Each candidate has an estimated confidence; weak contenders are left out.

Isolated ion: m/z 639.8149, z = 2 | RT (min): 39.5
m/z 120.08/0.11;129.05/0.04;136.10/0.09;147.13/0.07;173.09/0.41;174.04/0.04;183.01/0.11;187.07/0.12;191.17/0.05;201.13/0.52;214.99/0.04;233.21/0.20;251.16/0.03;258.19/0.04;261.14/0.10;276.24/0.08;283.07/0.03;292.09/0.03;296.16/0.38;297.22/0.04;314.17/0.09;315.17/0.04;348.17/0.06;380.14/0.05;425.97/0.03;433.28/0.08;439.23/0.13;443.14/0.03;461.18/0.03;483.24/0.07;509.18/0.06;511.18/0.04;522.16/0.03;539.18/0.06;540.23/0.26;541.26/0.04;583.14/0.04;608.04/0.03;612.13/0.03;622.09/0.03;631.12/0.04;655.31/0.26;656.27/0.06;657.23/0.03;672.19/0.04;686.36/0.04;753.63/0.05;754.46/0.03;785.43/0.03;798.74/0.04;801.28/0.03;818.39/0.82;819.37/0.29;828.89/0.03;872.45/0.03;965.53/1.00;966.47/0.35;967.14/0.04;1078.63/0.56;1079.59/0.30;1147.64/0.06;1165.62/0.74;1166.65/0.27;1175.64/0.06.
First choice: ISLFYDTYEK (near certain)
Elemental formula: C61H87N11O19 | Theoretical neutral mass: 1277.6180 Da | Error: -2.1 ppm | Bond coverage: 9 of 9 | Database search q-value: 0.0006 | Protein match: LysM domain-containing protein (Ccel_1507, B8I233) | Location: 54-63 | Protein's organism: Ruminiclostridium cellulolyticum
What each peak is: 120.08 -> imm F; 129.05 -> y1-H2O; 136.10 -> imm Y; 147.13 -> y1; 173.09 -> a2; 183.01 -> b2-H2O; 201.13 -> b2; 258.19 -> y2-H2O; 276.24 -> y2; 296.16 -> b3-H2O; 314.17 -> b3; 433.28 -> a4; 439.23 -> y3; 461.18 -> b4; 483.24 -> y7++; 540.23 -> y4; 541.26 -> y4 iso1; 655.31 -> y5; 656.27 -> y5 iso1; 801.28 -> y6-NH3; 818.39 -> y6; 819.37 -> y6 iso1; 965.53 -> y7; 966.47 -> y7 iso1; 1078.63 -> y8; 1079.59 -> y8 iso1; 1147.64 -> y9-H2O; 1165.62 -> y9; 1166.65 -> y9 iso1

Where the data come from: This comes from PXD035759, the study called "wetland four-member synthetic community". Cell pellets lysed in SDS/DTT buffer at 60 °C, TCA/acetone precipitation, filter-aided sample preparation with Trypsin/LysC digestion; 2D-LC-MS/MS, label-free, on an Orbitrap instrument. The sample: organism: Ruminiclostridium cellulolyticum + Desulfovibrio vulgaris + Methanospirillum hungatei + Methanosaeta concilii; strain: H10 + Hildenborough + JF-1 + GP6; material: cells (quad-culture cell pellet); medium: modified VM medium with 10 g/L cellulose. The digesting enzyme was trypsin. The spectra come from LTQ Orbitrap Elite, and fragmentation was by HCD. Fragments were measured at unit resolution, so match them within 0.5 m/z.